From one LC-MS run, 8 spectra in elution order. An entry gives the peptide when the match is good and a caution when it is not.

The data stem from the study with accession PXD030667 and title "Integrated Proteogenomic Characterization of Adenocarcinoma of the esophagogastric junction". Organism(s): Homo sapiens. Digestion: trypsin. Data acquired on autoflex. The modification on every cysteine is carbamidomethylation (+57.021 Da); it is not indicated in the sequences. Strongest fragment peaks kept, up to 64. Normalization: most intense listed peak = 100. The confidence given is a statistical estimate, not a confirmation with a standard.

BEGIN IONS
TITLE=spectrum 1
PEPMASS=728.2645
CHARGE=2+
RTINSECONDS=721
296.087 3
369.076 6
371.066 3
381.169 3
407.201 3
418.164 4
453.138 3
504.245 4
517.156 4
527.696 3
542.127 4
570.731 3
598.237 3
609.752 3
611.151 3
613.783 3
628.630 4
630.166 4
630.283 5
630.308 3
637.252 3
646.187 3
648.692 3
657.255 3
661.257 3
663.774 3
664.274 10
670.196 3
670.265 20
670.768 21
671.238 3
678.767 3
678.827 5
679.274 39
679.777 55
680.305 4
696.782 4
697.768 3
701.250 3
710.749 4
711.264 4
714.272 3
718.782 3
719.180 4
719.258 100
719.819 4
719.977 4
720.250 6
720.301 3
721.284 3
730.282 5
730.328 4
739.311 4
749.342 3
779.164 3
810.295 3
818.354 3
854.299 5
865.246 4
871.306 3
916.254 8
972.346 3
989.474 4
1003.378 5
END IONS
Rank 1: ERS[Phospho]SS[Phospho]ASSPEMK (40%); else ERS[Phospho]S[Phospho]SASSPEMK (20%); else ERS[Phospho]SSAS[Phospho]SPEMK (10%); else ERSS[Phospho]S[Phospho]ASSPEMK (10%)
Positional isomers that this scan does not fully resolve.
Neutral mass: 1454.514 Da
Labelled peaks for the first candidate: y3 (407.20), y4 (504.25), p-H3PO4²⁺ (679.27), p-H3PO4²⁺ iso1 (679.78), p-H2O²⁺ (719.26), y7 (749.34), b8-H3PO4 (854.30), b7 (865.25), y9 (1003.38)

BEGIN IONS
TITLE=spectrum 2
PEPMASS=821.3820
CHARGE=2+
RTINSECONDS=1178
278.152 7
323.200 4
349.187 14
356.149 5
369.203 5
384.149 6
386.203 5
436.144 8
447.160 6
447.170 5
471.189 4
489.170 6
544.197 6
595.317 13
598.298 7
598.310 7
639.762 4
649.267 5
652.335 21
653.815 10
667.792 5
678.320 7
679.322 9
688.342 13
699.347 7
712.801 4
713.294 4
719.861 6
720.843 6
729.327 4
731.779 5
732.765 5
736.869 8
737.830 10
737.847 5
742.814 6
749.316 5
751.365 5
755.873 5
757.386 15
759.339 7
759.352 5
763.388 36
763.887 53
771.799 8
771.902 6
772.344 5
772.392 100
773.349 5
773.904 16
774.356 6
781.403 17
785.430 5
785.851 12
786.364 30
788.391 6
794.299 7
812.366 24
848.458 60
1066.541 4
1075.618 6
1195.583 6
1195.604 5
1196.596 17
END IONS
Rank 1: ANES[Phospho]SPKPVGPPPER (45%); else ANESS[Phospho]PKPVGPPPER (45%)
Positional isomers that this scan does not fully resolve.
From protein: Allograft inflammatory factor 1-like (AIF1L, Q9BQI0); Taxon: Homo sapiens; Neutral mass: 1640.749 Da
Labelled peaks for the first candidate: b4-H3PO4 (384.15), b5-H3PO4 (471.19), y5 (595.32), y6 (652.34), y14-H3PO4²⁺ (736.87), p-H3PO4²⁺ (772.39), y14²⁺ (785.85), b7 (794.30), p-H2O²⁺ (812.37), y8 (848.46)

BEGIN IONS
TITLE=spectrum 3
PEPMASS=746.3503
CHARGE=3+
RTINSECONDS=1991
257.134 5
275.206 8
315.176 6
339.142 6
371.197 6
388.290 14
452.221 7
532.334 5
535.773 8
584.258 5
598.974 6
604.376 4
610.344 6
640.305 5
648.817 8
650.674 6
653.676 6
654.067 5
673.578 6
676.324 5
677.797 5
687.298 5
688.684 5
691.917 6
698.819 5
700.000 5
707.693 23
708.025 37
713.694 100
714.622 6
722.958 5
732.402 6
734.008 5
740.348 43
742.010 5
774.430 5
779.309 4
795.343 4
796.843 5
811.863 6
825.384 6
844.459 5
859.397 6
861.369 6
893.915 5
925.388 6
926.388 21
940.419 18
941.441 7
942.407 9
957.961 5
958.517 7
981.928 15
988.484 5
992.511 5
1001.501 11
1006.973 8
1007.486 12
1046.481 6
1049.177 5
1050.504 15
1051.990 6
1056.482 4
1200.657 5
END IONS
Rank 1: HSNLMLEDLDKS[Phospho]QEEIKK (99%)
Cleavages seen: 10 of 17; From protein: Protein 4.1 (EPB41, P11171); Taxon: Homo sapiens; Neutral mass: 2236.029 Da
Labelled peaks: y2 (275.21), y5-NH3²⁺ (315.18), b3 (339.14), y3 (388.29), b4 (452.22), y9-NH3²⁺ (584.26), b11-NH3²⁺ (640.31), b11²⁺ (648.82), p-H3PO4³⁺ (713.69), p-H2O³⁺ (740.35), y6 (774.43), b14-H3PO4²⁺ (811.86), b7 (825.38), b15²⁺ (925.39), b8 (940.42), y7 (941.44), b16²⁺ (981.93), y17-H3PO4²⁺ (1001.50), y16²⁺ (1006.97), y17²⁺ (1050.50)

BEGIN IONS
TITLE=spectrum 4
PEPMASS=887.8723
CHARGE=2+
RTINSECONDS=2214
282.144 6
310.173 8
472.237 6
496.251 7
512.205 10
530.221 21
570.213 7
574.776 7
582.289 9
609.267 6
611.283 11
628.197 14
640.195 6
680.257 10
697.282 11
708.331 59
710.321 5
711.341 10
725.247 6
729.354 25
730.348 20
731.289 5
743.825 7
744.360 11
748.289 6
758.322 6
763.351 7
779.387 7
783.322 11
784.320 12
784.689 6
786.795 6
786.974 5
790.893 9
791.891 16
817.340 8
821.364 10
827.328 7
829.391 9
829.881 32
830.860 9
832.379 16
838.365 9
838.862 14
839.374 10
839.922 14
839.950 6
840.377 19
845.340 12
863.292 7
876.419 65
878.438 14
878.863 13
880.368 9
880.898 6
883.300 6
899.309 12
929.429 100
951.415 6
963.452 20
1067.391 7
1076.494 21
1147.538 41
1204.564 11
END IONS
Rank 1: ATSS[Phospho]SNPSSPAPDWYK (35%); else ATSSS[Phospho]NPSSPAPDWYK (25%); else ATS[Phospho]SSNPSSPAPDWYK (25%); else AT[Phospho]SSSNPSSPAPDWYK (10%)
Positional isomers that this scan does not fully resolve.
From protein: Transcriptional regulator ATRX (ATRX, P46100); Taxon: Homo sapiens; Neutral mass: 1773.730 Da
Labelled peaks for the first candidate: y2 (310.17), y3 (496.25), b6-H3PO4 (530.22), y4 (611.28), b6 (628.20), y5 (708.33), b7 (725.25), y13²⁺ (758.32), y7 (876.42), p-H2O²⁺ (878.86), b9 (899.31), y8 (963.45), b11 (1067.39), y10 (1147.54)

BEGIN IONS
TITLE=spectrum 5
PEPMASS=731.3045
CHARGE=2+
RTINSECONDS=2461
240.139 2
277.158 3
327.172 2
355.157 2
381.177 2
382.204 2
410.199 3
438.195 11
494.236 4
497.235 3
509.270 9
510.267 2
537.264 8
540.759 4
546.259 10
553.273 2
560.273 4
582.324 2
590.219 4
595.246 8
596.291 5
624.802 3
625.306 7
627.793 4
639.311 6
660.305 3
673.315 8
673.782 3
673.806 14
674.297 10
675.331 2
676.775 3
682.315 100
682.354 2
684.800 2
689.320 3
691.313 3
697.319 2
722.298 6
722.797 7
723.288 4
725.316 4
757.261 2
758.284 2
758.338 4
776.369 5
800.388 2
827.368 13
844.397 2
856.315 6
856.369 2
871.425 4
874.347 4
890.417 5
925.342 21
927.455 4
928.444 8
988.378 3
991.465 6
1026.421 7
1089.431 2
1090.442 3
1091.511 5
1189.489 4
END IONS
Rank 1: [Gln->pyro-Glu]-QATPGVPAQQS[Phospho]PSM (85%); else [Gln->pyro-Glu]-QATPGVPAQQSPS[Phospho]M (5%)
Positional isomers that this scan does not fully resolve.
Cleavages seen: 4 of 13; From protein: Lysine-specific histone demethylase 1A (KDM1A, O60341); Taxon: Homo sapiens; Neutral mass: 1460.594 Da
Labelled peaks for the first candidate: b4 (381.18), a5 (410.20), b5 (438.20), a6 (509.27), b6 (537.26), p-H3PO4²⁺ (682.32), p-H2O²⁺ (722.30), p-NH3²⁺ (722.80), y6 (757.26), y8-H3PO4 (827.37), y8 (925.34)

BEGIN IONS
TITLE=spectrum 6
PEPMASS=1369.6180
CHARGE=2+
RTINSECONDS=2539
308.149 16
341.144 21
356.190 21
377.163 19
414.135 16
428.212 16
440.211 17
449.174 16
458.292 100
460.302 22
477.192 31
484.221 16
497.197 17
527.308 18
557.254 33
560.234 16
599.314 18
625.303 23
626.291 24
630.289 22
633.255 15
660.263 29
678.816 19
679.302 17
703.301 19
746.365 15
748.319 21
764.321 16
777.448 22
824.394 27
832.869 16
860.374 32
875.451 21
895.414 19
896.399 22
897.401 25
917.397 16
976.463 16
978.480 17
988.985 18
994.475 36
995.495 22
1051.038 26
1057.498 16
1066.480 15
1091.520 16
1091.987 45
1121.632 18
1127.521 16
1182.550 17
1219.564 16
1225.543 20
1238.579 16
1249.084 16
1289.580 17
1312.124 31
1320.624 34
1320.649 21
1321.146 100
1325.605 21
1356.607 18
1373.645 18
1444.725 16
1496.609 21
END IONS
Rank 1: TTSSYQNLVWSDHSQELHS[Phospho]PTLK (90%)
Cleavages seen: 8 of 22; From protein: Protein POF1B (POF1B, Q8WVV4); Taxon: Homo sapiens; Neutral mass: 2737.221 Da
Labelled peaks: int. QNL (356.19), b4 (377.16), y4 (458.29), y5-H3PO4 (527.31), y5 (625.30), y11²⁺ (678.82), b7-H2O (764.32), y7-H3PO4 (777.45), y7 (875.45), b8 (895.41), b9-H2O (976.46), b9 (994.48), y18-H3PO4²⁺ (1051.04), b18²⁺ (1057.50), y18-NH3²⁺ (1091.52), b19-H3PO4²⁺ (1091.99), y10 (1219.56), p-H3PO4²⁺ (1320.65), y11 (1356.61)

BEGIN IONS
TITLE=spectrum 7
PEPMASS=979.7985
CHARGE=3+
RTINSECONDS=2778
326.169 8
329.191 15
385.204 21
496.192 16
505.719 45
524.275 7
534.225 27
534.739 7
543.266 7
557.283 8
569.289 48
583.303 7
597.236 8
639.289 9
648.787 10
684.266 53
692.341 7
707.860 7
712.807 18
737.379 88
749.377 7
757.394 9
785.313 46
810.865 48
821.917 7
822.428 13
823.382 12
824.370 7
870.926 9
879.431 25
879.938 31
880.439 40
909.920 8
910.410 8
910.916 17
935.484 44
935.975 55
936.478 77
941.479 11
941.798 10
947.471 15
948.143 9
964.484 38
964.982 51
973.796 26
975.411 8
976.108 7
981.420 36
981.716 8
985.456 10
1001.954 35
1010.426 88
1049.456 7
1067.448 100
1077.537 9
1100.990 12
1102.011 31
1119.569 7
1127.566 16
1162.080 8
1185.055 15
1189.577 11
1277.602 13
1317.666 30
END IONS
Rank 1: LAEAPSPAPTPSPTPVEDLGPQTSTS[Phospho]PGR (98%)
Cleavages seen: 14 of 28; From protein: Protein scribble homolog (SCRIB, Q14160); Taxon: Homo sapiens; Neutral mass: 2936.374 Da
Labelled peaks: int. PVE (326.17), y3 (329.19), b4 (385.20), y4 (496.19), y9²⁺ (505.72), y10²⁺ (534.23), b6 (569.29), y5 (597.24), y12-H2O²⁺ (639.29), y6 (684.27), y13²⁺ (712.81), b8 (737.38), y7 (785.31), y15²⁺ (810.87), y17²⁺ (909.92), b10 (935.48), p-H2O³⁺ (973.80), y19²⁺ (1001.95), y9 (1010.43), y10-H2O (1049.46), y10 (1067.45), y21²⁺ (1100.99), b12 (1119.57), y23²⁺ (1185.06), b14 (1317.67)

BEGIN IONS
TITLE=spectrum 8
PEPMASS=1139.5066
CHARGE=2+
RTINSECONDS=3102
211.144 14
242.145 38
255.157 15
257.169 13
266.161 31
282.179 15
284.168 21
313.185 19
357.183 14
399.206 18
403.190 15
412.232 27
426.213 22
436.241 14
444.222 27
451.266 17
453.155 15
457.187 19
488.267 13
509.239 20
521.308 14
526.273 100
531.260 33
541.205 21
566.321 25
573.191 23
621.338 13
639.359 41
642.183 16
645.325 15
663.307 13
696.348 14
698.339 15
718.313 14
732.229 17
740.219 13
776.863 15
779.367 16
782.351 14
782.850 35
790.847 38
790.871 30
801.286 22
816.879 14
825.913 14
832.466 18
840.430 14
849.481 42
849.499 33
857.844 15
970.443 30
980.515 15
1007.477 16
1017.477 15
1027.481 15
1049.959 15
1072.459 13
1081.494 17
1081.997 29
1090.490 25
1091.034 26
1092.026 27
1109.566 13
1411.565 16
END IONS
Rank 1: QLMASPS[Phospho]QDMEMPLINQHK (95%)
Cleavages seen: 10 of 18; From protein: Tyrosine-protein kinase transmembrane receptor ROR2 (ROR2, Q01974); Taxon: Homo sapiens; Neutral mass: 2276.999 Da
Labelled peaks: b2 (242.15), y2-H2O (266.16), y2 (284.17), y3 (412.23), b4-H2O (426.21), b4 (444.22), y4-NH3 (509.24), y4 (526.27), b5 (531.26), y5 (639.36), y13-H3PO4²⁺ (776.86), y7-NH3 (832.47), y7 (849.50), y8 (980.52), b18-H3PO4²⁺ (1017.48), y9 (1109.57)